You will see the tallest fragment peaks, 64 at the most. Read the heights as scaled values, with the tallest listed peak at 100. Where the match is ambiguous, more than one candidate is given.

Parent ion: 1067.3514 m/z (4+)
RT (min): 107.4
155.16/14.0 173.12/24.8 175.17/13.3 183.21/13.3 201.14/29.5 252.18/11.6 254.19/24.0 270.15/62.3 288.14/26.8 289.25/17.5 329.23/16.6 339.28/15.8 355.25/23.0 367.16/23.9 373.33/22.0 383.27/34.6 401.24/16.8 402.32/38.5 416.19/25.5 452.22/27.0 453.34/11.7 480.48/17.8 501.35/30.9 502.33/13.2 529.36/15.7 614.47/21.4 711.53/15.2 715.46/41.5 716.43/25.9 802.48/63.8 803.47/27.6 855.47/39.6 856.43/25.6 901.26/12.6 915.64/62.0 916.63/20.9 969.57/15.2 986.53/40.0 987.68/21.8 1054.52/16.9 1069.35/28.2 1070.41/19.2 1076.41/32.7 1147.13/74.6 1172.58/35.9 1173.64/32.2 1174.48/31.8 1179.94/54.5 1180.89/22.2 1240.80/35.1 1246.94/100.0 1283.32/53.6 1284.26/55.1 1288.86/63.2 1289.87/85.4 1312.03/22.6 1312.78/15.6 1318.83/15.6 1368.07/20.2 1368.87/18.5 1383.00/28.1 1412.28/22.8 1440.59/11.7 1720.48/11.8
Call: ISSIQSIVPALEIANAHRKPLVIIAEDVDGEALSTLVLNR selected as M+1 - 0.25; alternatively ISSIQSIVPALEIAN[Deamidated]AHRKPLVIIAEDVDGEALSTLVLNR - 0.25; alternatively ISSIQSIVPALEIANAHR[Deamidated]KPLVIIAEDVDGEALSTLVLNR - 0.10; alternatively ISSIQ[Deamidated]SIVPALEIANAHRKPLVIIAEDVDGEALSTLVLNR - 0.10
Interpreted peaks for the leading candidate:
  175.17 y1+
  402.32 y3+
  501.35 y4+
  614.47 y5+
  715.46 y6+
  802.48 y7+
  915.64 y8+
  986.53 y9+
  1172.58 y11+
  1179.94 y33+++
  201.14 b2+
  288.14 b3+
  401.24 b4+
  529.36 b5+
  1383.00 b26++
  1440.59 b27++
  1288.86 b37+++
  969.57 y9-NH3+
  183.21 b2-H2O+
  270.15 b3-H2O+
  383.27 b4-H2O+
  1054.52 b20-H2O++
  173.12 a2+
  502.33 y4+ isotope
  803.47 y7+ isotope
  916.63 y8+ isotope
  987.68 y9+ isotope
  1173.64 y11+ isotope

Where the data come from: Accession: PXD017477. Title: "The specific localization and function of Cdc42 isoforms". Organism: Homo sapiens. Experimental condition: strain: HEK; material: cell lysate; extract: GFP-Trap immunoprecipitation, on-bead trypsin/LysC digest; time: 2 days after transfection. The proteins underwent trypsin digestion. Fragment spectra were generated by HCD and measured on Orbitrap Fusion. Expect fragment mass errors of up to 0.5 m/z.